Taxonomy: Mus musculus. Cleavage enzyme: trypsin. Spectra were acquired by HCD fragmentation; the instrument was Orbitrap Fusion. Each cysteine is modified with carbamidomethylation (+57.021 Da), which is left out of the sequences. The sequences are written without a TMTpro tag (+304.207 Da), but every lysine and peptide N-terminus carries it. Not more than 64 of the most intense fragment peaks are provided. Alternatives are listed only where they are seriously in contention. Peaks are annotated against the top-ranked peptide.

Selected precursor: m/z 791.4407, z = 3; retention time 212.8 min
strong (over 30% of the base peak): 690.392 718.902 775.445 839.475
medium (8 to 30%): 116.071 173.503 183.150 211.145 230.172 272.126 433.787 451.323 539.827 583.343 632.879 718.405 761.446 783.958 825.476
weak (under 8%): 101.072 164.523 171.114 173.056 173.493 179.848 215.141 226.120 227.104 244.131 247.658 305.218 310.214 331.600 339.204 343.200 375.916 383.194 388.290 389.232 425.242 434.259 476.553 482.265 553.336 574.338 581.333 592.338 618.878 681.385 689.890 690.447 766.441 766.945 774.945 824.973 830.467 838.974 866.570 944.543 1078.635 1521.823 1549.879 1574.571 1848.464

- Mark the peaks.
  116.071 (y1); 215.141 (y2); 434.259 (b1); 866.570 (b2); 433.787 (b2++); 539.827 (b4++); 583.343 (b5++); 632.879 (b6++); 690.392 (b7++); 718.902 (b8++); 1549.879 (b9); 775.445 (b9++); 839.475 (b10++); 944.543 (b12++); 581.333 (y6-NH3); 574.338 (b5-H2O++); 681.385 (b7-H2O++); 766.441 (b9-H2O++); 830.467 (b10-H2O++); 171.114 (int. GL); 173.056 (int. DG); 183.150 (int. PL-CO); 211.145 (int. PL); 226.120 (int. QP); 272.126 (int. VDG); 310.214 (int. PLV); 339.204 (int. LQP); 101.072 (imm Q); 305.218 (whole tag); 766.945 (b9-H2O++ iso1)

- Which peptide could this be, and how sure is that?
  EKPDSVDGLQPLVNGVP
Confidence in the match: fairly high

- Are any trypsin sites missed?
  Zero.

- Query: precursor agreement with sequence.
  Calculated m/z: 791.4488; error: -10.2 ppm.

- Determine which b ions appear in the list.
  b1, b2, b4, b5, b6, b7, b8, b9, b10 and b12.

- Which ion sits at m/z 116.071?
  The signal at m/z 116.071 corresponds to y1, namely the last residue (P), charge 1+.